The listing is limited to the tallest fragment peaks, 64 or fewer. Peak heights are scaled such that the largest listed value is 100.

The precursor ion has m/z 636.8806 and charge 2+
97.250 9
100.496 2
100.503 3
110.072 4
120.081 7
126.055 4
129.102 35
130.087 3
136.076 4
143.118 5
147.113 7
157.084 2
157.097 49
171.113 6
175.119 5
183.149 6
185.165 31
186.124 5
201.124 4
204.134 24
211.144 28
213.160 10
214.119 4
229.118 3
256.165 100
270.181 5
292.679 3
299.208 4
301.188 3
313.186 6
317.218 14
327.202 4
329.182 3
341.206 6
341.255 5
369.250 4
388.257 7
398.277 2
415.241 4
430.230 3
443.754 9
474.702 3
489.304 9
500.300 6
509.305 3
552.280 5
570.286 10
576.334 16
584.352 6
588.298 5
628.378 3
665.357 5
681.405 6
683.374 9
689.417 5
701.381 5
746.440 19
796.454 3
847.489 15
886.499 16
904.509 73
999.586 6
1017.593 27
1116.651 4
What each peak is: 147.113 y1 +K, 204.134 y2 +G, 317.218 y3 +I, 388.257 y4 +A, 489.304 y5 +T, 576.334 y6 +S, 689.417 y7 +L, 746.440 y8 +G, 847.489 y9 +T, 904.509 y10 +G, 1017.593 y11 +I, 509.305 y11^2+, 157.097 b2 +GV, 256.165 b3 +V, 369.250 b4 +I, 130.087 y1-17, 186.124 y2-18, 299.208 y3-18, 415.241 y9-18^2+, 886.499 y10-18, 443.754 y10-18^2+, 999.586 y11-18, 500.300 y11-18^2+, 129.102 a2, 341.255 a4, 143.118 internal IG-28, 171.113 internal IG, 185.165 internal VI-28, 201.124 internal LS, 213.160 internal VI, 270.181 internal VIG, 329.182 internal IGTG
Leading candidate: GVVIGTGLSTAIGK (0.99)
Intensity explained: 75%; Bond coverage: 12 of 13; From protein: P-type Ca(2+) transporter (GEV33_006552, A0A8J6HKA9); Neutral mass: 1271.747 Da

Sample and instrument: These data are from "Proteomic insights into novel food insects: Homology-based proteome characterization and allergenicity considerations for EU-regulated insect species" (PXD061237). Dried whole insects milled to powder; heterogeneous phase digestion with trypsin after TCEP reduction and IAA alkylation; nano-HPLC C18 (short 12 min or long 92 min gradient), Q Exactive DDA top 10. Conditions of this sample: material: dried whole insect powder. The sample was digested using trypsin. MS/MS acquired on Q Exactive HF.